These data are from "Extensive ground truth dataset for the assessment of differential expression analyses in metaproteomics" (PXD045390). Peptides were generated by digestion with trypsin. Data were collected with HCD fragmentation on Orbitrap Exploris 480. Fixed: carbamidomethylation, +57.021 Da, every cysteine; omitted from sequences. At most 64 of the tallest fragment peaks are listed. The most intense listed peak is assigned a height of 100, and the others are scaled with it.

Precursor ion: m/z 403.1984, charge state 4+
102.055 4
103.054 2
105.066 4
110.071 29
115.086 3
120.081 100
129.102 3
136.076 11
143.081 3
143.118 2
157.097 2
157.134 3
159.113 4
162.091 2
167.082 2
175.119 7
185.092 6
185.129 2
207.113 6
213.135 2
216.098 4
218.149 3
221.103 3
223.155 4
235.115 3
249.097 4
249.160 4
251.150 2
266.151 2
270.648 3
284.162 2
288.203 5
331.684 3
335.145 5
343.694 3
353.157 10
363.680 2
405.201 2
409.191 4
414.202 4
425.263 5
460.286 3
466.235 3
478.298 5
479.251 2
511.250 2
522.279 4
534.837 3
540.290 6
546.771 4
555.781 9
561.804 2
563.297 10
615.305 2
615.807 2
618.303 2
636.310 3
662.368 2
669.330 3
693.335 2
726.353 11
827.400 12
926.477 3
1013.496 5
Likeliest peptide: FSQHPSVTGEDHIR
Conf.: very strong, 99%
Modifications: none
Chemical formula: C69H104N22O23
Theoretical neutral mass: 1608.7645 Da
Intensity explained: 72%
Bond coverage: 10 of 13
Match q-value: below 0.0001
Source protein: diguanylate cyclase (RL2657, Q1MFX8)
Protein positions: 106-119
Protein's organism: Rhizobium johnstonii
Observed mass: 1608.764 Da
Explained peaks:
102.055 4 imm(E)
103.054 2 ?
105.066 4 ?
110.071 29 imm(H)
115.086 3 ?
120.081 100 imm(F)
129.102 3 ?
136.076 11 ?
143.081 3 ?
143.118 2 ?
157.097 2 int PS-CO
157.134 3 ?
159.113 4 ?
162.091 2 ?
167.082 2 int PS-H2O
175.119 7 y1
185.092 6 int PS
185.129 2 ?
207.113 6 a2
213.135 2 y3(2+)
216.098 4 int SQ
218.149 3 ?
221.103 3 ?
223.155 4 int HI-CO
235.115 3 ?
249.097 4 ?
249.160 4 ?
251.150 2 int HI
266.151 2 int PSV-H2O
270.648 3 y4(2+)
284.162 2 int PSV
288.203 5 y2
331.684 3 ?
335.145 5 int SQH-H2O
343.694 3 ?
353.157 10 int SQH
363.680 2 y6(2+)
405.201 2 y7-H2O(2+)
409.191 4 ?
414.202 4 y7(2+)
425.263 5 y3
460.286 3 ?
466.235 3 ?
478.298 5 ?
479.251 2 ?
511.250 2 ?
522.279 4 y4-H2O
534.837 3 ?
540.290 6 y4
546.771 4 y10-H2O(2+)
555.781 9 y10(2+)
561.804 2 ?
563.297 10 ?
615.305 2 y11-H2O(2+)
615.807 2 y11-H2O(2+) 13C
618.303 2 ?
636.310 3 ?
662.368 2 ?
669.330 3 y5
693.335 2 ?
726.353 11 y6
827.400 12 y7
926.477 3 y8
1013.496 5 y9